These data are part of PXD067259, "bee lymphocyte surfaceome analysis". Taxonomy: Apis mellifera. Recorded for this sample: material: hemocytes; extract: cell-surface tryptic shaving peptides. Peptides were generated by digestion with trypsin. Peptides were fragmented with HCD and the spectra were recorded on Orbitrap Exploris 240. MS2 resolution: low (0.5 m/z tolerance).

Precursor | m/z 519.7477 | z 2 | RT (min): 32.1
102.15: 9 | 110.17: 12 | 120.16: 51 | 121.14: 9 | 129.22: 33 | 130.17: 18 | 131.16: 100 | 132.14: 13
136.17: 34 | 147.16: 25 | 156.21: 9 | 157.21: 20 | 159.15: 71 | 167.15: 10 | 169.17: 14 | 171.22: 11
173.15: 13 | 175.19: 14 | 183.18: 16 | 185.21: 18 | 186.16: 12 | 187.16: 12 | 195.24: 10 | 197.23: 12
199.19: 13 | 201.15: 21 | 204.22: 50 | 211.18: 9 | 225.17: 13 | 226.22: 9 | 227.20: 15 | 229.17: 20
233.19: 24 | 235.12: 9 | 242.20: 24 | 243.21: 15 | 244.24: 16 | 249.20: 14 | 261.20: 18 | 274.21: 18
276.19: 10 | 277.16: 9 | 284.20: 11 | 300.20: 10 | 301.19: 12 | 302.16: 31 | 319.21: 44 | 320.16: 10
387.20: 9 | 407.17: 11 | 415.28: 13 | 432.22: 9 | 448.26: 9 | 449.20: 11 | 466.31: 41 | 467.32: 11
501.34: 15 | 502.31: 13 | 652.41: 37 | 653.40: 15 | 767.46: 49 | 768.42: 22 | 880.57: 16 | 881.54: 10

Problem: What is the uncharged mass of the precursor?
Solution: The value is 1037.481 Da, the product of (m/z − 1.00728) and 2.

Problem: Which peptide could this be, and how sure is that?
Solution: SAIDWFDGK [very high]

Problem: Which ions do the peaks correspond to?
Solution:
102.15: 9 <unknown> | 110.17: 12 <unknown> | 120.16: 51 <Imm-F> | 121.14: 9 <unknown> | 129.22: 33 <y1-H2O> | 130.17: 18 <unknown> | 131.16: 100 <a2> | 132.14: 13 <unknown>
136.17: 34 <unknown> | 147.16: 25 <y1> | 156.21: 9 <unknown> | 157.21: 20 <unknown> | 159.15: 71 <unknown> | 167.15: 10 <unknown> | 169.17: 14 <unknown> | 171.22: 11 <unknown>
173.15: 13 <unknown> | 175.19: 14 <unknown> | 183.18: 16 <unknown> | 185.21: 18 <unknown> | 186.16: 12 <unknown> | 187.16: 12 <y2-NH3> | 195.24: 10 <unknown> | 197.23: 12 <unknown>
199.19: 13 <unknown> | 201.15: 21 <unknown> | 204.22: 50 <y2> | 211.18: 9 <unknown> | 225.17: 13 <unknown> | 226.22: 9 <unknown> | 227.20: 15 <unknown> | 229.17: 20 <unknown>
233.19: 24 <unknown> | 235.12: 9 <unknown> | 242.20: 24 <unknown> | 243.21: 15 <unknown> | 244.24: 16 <a3> | 249.20: 14 <unknown> | 261.20: 18 <unknown> | 274.21: 18 <unknown>
276.19: 10 <unknown> | 277.16: 9 <unknown> | 284.20: 11 <unknown> | 300.20: 10 <unknown> | 301.19: 12 <y3-H2O> | 302.16: 31 <y3-NH3> | 319.21: 44 <y3> | 320.16: 10 <unknown>
387.20: 9 <b4> | 407.17: 11 <unknown> | 415.28: 13 <unknown> | 432.22: 9 <unknown> | 448.26: 9 <y4-H2O> | 449.20: 11 <unknown> | 466.31: 41 <y4> | 467.32: 11 <y4 isotope>
501.34: 15 <unknown> | 502.31: 13 <unknown> | 652.41: 37 <y5> | 653.40: 15 <y5 isotope> | 767.46: 49 <y6> | 768.42: 22 <y6 isotope> | 880.57: 16 <y7> | 881.54: 10 <y7 isotope>

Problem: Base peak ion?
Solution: The ion observed at m/z 131.16 is a2. It represents the first 2 residues (SA), charge 1+, minus CO.

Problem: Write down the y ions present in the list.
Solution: y1, y2, y3, y4, y5, y6 and y7.

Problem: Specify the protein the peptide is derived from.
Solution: RNA-binding protein cabeza isoform X1 (LOC552303, A0A7M7LNX2), residues 240 to 248 (other genes whose proteins hold it: 1).